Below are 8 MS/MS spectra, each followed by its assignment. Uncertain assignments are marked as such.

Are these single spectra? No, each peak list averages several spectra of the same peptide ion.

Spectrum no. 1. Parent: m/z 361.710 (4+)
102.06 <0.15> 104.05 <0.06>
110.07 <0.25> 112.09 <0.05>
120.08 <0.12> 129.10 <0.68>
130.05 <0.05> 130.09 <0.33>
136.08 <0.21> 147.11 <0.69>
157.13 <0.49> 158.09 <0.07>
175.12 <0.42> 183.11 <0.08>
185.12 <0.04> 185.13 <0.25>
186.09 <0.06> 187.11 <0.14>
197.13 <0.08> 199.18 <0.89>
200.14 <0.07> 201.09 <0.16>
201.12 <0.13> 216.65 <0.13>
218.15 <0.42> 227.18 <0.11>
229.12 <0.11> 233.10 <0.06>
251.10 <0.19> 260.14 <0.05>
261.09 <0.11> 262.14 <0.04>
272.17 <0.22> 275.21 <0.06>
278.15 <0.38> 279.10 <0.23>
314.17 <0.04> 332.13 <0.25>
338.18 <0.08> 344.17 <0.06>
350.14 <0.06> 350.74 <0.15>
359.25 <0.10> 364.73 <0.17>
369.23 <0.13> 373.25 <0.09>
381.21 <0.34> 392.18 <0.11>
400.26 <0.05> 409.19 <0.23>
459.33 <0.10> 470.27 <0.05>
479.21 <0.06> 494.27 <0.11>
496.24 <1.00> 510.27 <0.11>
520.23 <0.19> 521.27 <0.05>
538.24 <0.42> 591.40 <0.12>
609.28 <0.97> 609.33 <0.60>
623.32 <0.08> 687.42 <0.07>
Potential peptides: {"KVTAEEVNNALKK": "90%"}
Backbone bonds with an ion: 5 of 12
Fragment annotation:
m/z 147.11: y1
m/z 129.10: y1-H2O
m/z 130.09: y1-NH3
m/z 102.06: Imm-E
m/z 459.33: y4
m/z 687.42: y6
m/z 275.21: y2
m/z 400.26: b4

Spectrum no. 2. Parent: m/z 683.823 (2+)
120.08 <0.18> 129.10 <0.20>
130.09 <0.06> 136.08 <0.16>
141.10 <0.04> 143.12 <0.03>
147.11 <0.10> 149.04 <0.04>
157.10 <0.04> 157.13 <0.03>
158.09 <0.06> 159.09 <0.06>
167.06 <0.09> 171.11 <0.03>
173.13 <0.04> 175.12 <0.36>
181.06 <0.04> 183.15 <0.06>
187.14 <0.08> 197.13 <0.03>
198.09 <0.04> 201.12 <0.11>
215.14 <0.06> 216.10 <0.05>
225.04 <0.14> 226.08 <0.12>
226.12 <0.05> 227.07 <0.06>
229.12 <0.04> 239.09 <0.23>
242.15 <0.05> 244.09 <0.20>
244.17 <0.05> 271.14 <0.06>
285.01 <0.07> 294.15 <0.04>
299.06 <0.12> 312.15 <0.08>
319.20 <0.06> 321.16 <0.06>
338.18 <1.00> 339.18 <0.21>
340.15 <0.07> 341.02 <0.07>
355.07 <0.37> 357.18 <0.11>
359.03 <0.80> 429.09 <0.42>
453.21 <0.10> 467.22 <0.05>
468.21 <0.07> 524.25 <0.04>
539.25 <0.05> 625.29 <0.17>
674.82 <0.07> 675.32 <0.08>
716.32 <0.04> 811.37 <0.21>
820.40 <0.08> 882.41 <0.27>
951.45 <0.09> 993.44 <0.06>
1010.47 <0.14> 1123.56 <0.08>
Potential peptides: {"QDIQAWTADYR": "99%"}
Backbone bonds with an ion: 8 of 10
Fragment annotation:
m/z 338.18: y2
m/z 175.12: y1
m/z 882.41: y7
m/z 339.18: y2 isotope
m/z 811.37: y6
m/z 244.09: b2
m/z 625.29: y5
m/z 136.08: Imm-Y
m/z 1010.47: y8
m/z 226.08: b2-H2O
m/z 357.18: b3
m/z 201.12: int DI-CO
m/z 675.32: p-H2O++ isotope
m/z 1123.56: y9
m/z 468.21: b4-NH3
m/z 340.15: b3-NH3
m/z 674.82: p-H2O++
m/z 321.16: y2-NH3
m/z 993.44: y8-NH3
m/z 158.09: y1-NH3
m/z 227.07: b2-NH3
m/z 159.09: Imm-W
m/z 242.15: int IQ
m/z 467.22: b4-H2O
m/z 539.25: b5-NH3
m/z 216.10: a2
m/z 524.25: y4
m/z 229.12: int DI

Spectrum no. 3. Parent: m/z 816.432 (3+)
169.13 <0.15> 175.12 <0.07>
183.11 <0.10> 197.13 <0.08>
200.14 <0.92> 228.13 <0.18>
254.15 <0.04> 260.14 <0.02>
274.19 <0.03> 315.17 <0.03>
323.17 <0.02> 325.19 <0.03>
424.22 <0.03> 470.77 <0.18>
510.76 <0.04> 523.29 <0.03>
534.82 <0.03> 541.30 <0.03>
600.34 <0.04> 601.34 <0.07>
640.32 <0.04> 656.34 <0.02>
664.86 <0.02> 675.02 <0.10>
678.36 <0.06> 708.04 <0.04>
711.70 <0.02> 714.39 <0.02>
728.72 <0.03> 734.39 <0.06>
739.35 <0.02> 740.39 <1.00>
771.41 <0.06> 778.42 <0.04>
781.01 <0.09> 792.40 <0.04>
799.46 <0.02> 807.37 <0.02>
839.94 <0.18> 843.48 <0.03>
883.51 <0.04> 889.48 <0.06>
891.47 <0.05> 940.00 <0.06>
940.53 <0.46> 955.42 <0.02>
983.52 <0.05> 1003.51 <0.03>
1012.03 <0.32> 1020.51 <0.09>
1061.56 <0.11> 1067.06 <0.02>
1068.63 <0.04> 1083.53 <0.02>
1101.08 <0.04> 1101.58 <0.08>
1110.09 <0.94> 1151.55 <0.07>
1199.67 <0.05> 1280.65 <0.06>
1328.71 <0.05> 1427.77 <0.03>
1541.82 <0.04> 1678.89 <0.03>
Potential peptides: {"NIPVGSTVHNVEMKPGK(cm)GGQLAR": "90%"}
Backbone bonds with an ion: 5 of 22
Fragment annotation:
m/z 200.14: a2
m/z 228.13: b2
m/z 601.34: y6
m/z 175.12: y1
m/z 254.15: int PVG
m/z 778.42: y22+++
m/z 541.30: int PVGSTV
m/z 1003.51: y19-H2O++
m/z 325.19: b3
m/z 656.34: y12-H2O++

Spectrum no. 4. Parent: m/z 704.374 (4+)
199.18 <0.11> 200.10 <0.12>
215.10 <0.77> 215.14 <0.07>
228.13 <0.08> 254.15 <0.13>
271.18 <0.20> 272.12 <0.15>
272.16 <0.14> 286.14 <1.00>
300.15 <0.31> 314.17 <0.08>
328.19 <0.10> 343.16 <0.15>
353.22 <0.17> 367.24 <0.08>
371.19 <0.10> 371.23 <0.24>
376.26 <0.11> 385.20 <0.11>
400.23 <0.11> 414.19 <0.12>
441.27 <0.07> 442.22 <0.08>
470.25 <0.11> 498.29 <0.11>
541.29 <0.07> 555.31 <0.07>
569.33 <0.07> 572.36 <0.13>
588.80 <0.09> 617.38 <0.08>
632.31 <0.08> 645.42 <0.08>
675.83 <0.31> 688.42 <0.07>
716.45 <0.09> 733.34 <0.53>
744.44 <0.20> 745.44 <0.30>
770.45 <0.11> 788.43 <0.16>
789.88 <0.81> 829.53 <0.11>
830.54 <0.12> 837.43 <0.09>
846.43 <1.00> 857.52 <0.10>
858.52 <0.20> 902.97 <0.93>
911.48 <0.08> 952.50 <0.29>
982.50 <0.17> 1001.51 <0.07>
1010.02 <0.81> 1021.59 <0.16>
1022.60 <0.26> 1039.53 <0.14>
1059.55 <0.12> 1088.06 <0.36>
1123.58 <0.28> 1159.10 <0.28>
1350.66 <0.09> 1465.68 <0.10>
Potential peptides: {"VDALVAAGVDVLLIDSSHGHS(cam)EGVLQR": "99%"}
Backbone bonds with an ion: 18 of 26
Fragment annotation:
m/z 286.14: b3
m/z 846.43: y15++
m/z 902.97: y16++
m/z 789.88: y14++
m/z 1010.02: y18++
m/z 215.10: b2
m/z 733.34: y13++
m/z 1088.06: y20++
m/z 675.83: y12++
m/z 300.15: int DAL
m/z 952.50: y17++
m/z 1123.58: y21++
m/z 1159.10: y22++
m/z 982.50: y8
m/z 343.16: int AGVD
m/z 272.12: int GVD
m/z 1039.53: y9
m/z 572.36: y5
m/z 200.10: int AAG
m/z 1059.55: y19++
m/z 498.29: b5
m/z 328.19: int DVL
m/z 1465.68: y13
m/z 371.19: int GVDV
m/z 588.80: y10++
m/z 1350.66: y12
m/z 911.48: b10
m/z 228.13: int AGV
m/z 632.31: y11++
m/z 314.17: int VDV
m/z 569.33: b6
m/z 441.27: int DVLL
m/z 1001.51: y18-NH3++

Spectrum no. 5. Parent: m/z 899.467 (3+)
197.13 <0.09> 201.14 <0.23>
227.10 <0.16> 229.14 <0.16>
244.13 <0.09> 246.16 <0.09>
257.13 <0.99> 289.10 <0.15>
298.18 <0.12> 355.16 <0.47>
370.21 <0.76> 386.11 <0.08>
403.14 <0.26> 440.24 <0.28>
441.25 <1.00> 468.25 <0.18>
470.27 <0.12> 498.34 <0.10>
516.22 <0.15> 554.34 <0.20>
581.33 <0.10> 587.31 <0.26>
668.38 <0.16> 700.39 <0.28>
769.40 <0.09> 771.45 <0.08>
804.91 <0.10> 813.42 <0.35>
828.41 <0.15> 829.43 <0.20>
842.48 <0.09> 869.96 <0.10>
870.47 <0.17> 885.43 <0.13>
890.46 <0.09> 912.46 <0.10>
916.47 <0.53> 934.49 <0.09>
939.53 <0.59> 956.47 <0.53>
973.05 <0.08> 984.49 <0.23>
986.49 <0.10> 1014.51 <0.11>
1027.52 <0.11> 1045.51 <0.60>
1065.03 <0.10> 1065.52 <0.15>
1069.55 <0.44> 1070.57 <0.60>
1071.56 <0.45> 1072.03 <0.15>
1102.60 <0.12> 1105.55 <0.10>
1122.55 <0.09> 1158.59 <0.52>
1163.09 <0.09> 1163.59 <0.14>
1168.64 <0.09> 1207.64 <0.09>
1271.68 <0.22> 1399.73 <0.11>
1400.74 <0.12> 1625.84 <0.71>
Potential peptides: {"(me)-PFIAINC(cam)GALPEQLLESELFGHAR": "99%"}
Backbone bonds with an ion: 13 of 23
Fragment annotation:
m/z 1625.84: y14
m/z 1045.51: y9
m/z 916.47: y8
m/z 1158.59: y10
m/z 355.16: int PEQ
m/z 1071.56: b10
m/z 813.42: y14++
m/z 440.24: y4
m/z 700.39: y6
m/z 587.31: y5
m/z 403.14: int NC(cam)GA
m/z 1271.68: y11
m/z 829.43: y7
m/z 468.25: int LPEQ
m/z 870.47: y15++ isotope
m/z 289.10: int C(cam)GA
m/z 1163.59: y21++ isotope
m/z 1400.74: y12 isotope
m/z 1399.73: y12
m/z 869.96: y15++
m/z 804.91: y14-NH3++
m/z 581.33: int PEQLL
m/z 246.16: y2
m/z 1163.09: y21++

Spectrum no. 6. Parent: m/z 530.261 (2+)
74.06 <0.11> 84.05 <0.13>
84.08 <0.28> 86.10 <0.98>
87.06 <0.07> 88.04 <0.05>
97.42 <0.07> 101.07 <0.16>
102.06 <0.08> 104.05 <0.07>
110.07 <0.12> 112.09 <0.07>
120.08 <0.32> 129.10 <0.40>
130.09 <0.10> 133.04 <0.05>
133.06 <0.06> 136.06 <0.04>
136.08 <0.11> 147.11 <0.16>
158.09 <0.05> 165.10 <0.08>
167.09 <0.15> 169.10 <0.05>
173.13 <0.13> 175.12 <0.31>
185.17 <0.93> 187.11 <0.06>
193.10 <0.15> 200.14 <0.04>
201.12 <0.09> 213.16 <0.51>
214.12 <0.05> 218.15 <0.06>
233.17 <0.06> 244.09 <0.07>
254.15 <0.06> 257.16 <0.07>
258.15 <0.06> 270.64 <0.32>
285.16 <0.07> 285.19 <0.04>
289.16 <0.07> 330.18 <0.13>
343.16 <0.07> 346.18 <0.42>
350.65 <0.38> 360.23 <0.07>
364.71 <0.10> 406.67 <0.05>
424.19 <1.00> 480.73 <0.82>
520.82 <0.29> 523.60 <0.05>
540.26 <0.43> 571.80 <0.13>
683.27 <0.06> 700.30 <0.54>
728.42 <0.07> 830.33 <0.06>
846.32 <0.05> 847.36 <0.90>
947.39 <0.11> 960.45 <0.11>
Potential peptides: {"VLFC(cam)H(cam)GGGR": "99%"}
Backbone bonds with an ion: 7 of 8
Fragment annotation:
m/z 424.19: y7++
m/z 86.10: Imm-L/I
m/z 185.17: a2
m/z 847.36: y7
m/z 480.73: y8++
m/z 700.30: y6
m/z 213.16: b2
m/z 540.26: y5
m/z 346.18: y4
m/z 350.65: y6++
m/z 270.64: y5++
m/z 120.08: Imm-F
m/z 175.12: y1
m/z 110.07: Imm-H
m/z 960.45: y8
m/z 289.16: y3
m/z 112.09: Imm-R-NH3
m/z 360.23: b3
m/z 830.33: y7-NH3
m/z 683.27: y6-NH3
m/z 133.04: Imm-C(cam)
m/z 158.09: y1-NH3

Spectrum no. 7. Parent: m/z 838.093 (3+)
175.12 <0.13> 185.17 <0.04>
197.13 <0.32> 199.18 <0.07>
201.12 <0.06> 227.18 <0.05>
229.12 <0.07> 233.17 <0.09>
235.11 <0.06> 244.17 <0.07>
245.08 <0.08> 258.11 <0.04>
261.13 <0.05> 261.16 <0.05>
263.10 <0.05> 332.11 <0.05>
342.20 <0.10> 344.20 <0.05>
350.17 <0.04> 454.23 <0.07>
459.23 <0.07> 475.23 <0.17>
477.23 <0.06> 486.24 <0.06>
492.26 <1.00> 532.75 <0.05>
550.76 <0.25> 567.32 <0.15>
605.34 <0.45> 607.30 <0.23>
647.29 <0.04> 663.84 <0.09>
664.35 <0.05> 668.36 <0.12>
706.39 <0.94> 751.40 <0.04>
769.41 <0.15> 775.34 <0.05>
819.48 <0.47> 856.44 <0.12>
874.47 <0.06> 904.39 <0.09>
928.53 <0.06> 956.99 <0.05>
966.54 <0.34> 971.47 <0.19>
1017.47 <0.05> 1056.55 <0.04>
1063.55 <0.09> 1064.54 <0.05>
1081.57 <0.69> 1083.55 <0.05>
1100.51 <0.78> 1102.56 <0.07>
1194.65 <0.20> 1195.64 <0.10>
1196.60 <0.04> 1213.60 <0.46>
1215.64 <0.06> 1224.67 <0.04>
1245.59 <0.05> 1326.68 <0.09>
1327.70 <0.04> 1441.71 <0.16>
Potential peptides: {"LM(cam)EQITTSDELIDFLTLPGYR": "70%", "LME(cam)QITTSDELIDFLTLPGYR": "10%", "(cam)-LMEQITTSDELIDFLTLPGYR": "5%"}
The doubt is over which residue is modified.
Fragment annotation, assuming the first:
m/z 492.26: y4
m/z 706.39: y6
m/z 1081.57: y9
m/z 819.48: y7
m/z 605.34: y5
m/z 966.54: y8
m/z 1194.65: y10
m/z 475.23: y4-NH3
m/z 175.12: y1
m/z 342.20: int LID
m/z 233.17: int FL-CO
m/z 245.08: int DE
m/z 229.12: int ID
m/z 199.18: int LI-CO
m/z 235.11: int DF-CO
m/z 201.12: int ID-CO
m/z 477.23: int DFLT
m/z 263.10: int DF
m/z 227.18: int LI
m/z 1064.54: y9-NH3
m/z 261.16: int FL
m/z 332.11: int SDE
m/z 258.11: int EQ

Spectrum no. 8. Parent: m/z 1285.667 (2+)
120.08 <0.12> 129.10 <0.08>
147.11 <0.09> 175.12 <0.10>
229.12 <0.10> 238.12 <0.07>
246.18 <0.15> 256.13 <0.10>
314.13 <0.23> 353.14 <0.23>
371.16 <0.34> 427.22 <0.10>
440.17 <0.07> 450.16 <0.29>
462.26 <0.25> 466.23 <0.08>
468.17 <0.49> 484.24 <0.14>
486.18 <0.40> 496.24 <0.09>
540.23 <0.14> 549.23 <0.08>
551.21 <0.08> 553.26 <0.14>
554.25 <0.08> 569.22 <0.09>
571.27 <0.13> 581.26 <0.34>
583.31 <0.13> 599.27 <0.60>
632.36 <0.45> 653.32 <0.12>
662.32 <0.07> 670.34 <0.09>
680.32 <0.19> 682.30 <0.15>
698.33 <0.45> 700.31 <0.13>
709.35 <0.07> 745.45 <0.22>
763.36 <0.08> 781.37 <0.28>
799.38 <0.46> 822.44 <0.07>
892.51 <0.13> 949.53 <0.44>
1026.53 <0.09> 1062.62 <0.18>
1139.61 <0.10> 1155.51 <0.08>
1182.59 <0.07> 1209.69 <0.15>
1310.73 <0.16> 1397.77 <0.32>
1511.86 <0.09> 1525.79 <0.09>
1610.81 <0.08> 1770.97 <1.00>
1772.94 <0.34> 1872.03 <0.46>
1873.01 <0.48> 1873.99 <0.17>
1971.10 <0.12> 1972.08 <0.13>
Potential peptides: {"DGPTDLVTPYLSTF(deam)LGFIGITDVK": "99%"}
Backbone bonds with an ion: 13 of 23
Fragment annotation:
m/z 599.27: b6
m/z 468.17: b5-H2O
m/z 1873.01: y17
m/z 799.38: b8
m/z 632.36: y6
m/z 698.33: b7
m/z 949.53: y9
m/z 486.18: b5
m/z 371.16: b4
m/z 581.26: b6-H2O
m/z 781.37: b8-H2O
m/z 462.26: y4
m/z 314.13: int PTD
m/z 353.14: b4-H2O
m/z 745.45: y7
m/z 680.32: b7-H2O
m/z 1062.62: y10
m/z 1873.99: y17 isotope
m/z 246.18: y2
m/z 571.27: a6
m/z 892.51: y8
m/z 1972.08: y18
m/z 120.08: Imm-F
m/z 229.12: int DL
m/z 256.13: int GPT
m/z 427.22: int PTDL
m/z 670.34: a7
m/z 147.11: y1
m/z 129.10: y1-H2O
m/z 466.23: int F(deam)LGF
m/z 238.12: int GPT-H2O

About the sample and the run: The sample was sourced from Escherichia coli. The data were collected using HCD fragmentation.